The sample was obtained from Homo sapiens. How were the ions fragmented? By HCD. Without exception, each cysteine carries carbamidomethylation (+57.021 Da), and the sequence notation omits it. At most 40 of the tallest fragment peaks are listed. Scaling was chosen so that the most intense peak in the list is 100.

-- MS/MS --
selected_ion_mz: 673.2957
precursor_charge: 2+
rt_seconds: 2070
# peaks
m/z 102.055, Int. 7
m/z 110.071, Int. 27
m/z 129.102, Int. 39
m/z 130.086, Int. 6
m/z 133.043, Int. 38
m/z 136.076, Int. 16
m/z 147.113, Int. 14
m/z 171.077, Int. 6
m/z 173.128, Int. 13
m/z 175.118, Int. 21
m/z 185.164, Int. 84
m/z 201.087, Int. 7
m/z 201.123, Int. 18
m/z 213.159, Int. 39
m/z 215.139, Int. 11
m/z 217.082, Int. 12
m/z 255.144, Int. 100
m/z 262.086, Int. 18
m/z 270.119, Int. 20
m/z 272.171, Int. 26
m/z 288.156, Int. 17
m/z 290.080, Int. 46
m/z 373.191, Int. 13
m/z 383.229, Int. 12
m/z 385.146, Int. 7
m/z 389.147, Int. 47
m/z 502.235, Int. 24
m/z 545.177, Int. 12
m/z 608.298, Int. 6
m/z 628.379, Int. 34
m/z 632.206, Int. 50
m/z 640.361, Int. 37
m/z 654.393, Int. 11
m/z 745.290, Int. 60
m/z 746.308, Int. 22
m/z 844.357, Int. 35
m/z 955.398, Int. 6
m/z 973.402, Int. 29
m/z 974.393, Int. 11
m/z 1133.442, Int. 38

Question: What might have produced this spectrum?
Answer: IVCEVLSCDHN
Confidence: near certain, 99%

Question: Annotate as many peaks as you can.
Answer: a2 = 185.16 | y6 = 745.29 | y5 = 632.21 | int VCE = 389.15 | int CE = 290.08 | b2 = 213.16 | imm C(cam) = 133.04 | y9 = 1133.44 | y7 = 844.36 | y8 = 973.40 | imm H = 110.07 | b4 = 502.24 | y2 = 270.12 | int CE-28 = 262.09 | int LS = 201.12 | b3 = 373.19 | int LS-28 = 173.13 | y4 = 545.18 | y3 = 385.15 | imm E = 102.06 | y8-18 = 955.40

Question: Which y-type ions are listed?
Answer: y2, y3, y4, y5, y6, y7, y8 and y9.